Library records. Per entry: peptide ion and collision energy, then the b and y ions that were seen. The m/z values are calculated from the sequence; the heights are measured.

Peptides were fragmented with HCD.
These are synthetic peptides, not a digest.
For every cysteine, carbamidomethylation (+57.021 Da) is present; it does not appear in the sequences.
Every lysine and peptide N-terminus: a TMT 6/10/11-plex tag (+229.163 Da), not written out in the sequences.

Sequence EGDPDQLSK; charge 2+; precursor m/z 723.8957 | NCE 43
359.213[19] "b(1)"
376.276[19] "y(1)"
416.234[10] "b(2)"
463.308[25] "y(2)"
531.261[100] "b(3)"
576.392[10] "y(3)"
628.314[2] "b(4)"
704.450[16] "y(4)"
743.341[19] "b(5)"
819.477[2] "y(5)"
871.399[7] "b(6)"
916.530[24] "y(6)"
984.484[3] "b(7)"
1088.578[2] "y(8)"

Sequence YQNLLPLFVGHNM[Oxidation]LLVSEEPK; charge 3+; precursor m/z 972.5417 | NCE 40
376.276[24] "y(1)"
393.234[13] "b(1)"
473.328[100] "y(2)"
521.292[17] "b(2)"
602.371[12] "y(3)"
635.335[47] "b(3)"
731.414[10] "y(4)"
748.419[70] "b(4)"
756.432[6] "b(11) 2+"
813.454[14] "b(12) 2+"
818.446[32] "y(5)"
861.503[99] "b(5)"
886.971[4] "b(13) 2+"
917.514[16] "y(6)"
958.556[4] "b(6)"
1030.598[10] "y(7)"
1071.640[19] "b(7)"
1143.682[4] "y(8)"
1218.708[12] "b(8)"
1317.777[8] "b(9)"
1374.798[10] "b(10)"

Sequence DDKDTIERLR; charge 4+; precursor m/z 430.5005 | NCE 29
175.119[9] "y(1)"
222.656[9] "y(3) 2+"
394.243[91] "y(6) 2+"
420.593[9] "y(8) 3+"
466.758[100] "b(4) 2+"
477.933[18] "b(8) 3+"
515.628[9] "b(9) 3+"
517.282[36] "b(5) 2+"